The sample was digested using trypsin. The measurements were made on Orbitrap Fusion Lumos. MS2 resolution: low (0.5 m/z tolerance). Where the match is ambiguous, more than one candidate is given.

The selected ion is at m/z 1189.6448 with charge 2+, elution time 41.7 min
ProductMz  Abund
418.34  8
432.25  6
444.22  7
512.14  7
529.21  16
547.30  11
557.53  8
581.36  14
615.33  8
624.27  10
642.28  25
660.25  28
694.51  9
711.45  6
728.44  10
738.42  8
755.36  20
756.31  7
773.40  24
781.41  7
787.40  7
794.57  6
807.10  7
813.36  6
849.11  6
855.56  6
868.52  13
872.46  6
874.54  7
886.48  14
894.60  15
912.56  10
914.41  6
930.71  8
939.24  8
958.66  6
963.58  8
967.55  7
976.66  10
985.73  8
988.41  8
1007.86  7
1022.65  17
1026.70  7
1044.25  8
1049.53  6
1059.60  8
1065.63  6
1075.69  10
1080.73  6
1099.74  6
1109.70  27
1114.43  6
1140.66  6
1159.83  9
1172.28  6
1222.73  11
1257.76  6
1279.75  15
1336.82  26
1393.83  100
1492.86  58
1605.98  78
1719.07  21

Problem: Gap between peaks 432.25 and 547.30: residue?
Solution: With a residue mass of 115.03, aspartate (D) matches the gap of 115.05.

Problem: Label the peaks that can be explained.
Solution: y4 (418.34) | y5 (581.36) | y6 (694.51) | y8 (894.60) | y10 (1022.65) | y11 (1109.70) | y12 (1222.73) | y13 (1279.75) | y14 (1336.82) | y15 (1393.83) | y16 (1492.86) | y17 (1605.98) | y18 (1719.07) | b4 (432.25) | b5 (547.30) | b6 (660.25) | b7 (773.40) | b8 (886.48) | b9 (985.73) | b11 (1099.74) | y17-H2O^2 (794.57) | b5-H2O (529.21) | b6-H2O (642.28) | b7-H2O (755.36) | b8-H2O (868.52) | b9-H2O (967.55)

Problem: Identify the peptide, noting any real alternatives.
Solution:
#1 SENTDLIIVGGGISGASLLYTVAK, 99%

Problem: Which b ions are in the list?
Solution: b4, b5, b6, b7, b8, b9 and b11.

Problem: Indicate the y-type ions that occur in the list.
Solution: y4, y5, y6, y8, y10, y11, y12, y13, y14, y15, y16, y17 and y18.

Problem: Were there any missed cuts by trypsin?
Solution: No missed cleavages.

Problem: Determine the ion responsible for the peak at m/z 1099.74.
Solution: The ion b11 accounts for m/z 1099.74: the first 11 residues (SENTDLIIVGG), charge 1+.